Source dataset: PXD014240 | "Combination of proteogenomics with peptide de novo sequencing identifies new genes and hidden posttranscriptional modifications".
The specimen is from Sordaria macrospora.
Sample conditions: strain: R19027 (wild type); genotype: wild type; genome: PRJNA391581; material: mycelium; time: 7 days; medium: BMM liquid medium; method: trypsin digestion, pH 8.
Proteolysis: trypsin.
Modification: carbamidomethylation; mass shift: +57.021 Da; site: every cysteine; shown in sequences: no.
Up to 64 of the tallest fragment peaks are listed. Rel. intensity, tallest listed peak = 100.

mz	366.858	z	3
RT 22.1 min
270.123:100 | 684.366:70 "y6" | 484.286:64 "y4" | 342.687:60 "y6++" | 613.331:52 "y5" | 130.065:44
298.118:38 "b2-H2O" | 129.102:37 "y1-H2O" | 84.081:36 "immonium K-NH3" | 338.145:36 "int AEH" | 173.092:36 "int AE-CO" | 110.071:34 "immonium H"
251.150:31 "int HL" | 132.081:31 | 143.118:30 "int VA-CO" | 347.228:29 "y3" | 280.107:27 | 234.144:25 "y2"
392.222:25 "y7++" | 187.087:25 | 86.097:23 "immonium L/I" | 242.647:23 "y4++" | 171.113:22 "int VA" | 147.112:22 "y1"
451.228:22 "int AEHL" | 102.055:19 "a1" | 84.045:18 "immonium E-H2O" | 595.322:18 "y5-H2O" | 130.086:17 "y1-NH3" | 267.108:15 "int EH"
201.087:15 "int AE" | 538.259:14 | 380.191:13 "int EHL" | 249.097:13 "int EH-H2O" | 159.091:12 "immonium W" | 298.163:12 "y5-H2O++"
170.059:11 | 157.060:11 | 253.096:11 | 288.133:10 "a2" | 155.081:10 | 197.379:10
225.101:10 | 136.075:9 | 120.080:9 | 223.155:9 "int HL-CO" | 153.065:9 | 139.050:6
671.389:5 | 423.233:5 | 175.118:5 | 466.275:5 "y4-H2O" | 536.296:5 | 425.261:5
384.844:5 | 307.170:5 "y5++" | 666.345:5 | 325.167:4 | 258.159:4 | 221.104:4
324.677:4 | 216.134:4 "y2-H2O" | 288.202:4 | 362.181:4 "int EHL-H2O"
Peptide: EWVAEHLSK - 99%
Mods: none | Molecular formula: C50H75N13O15 | Theoretical neutral mass: 1097.5506 Da | Explained intensity: 70% | Bond coverage: 7 of 8 | Protein: Uncharacterized protein (SMACR_01296, A0A8S8ZXU3) | Location: 641-649 | Species: Sordaria macrospora | Observed mass: 1097.552 Da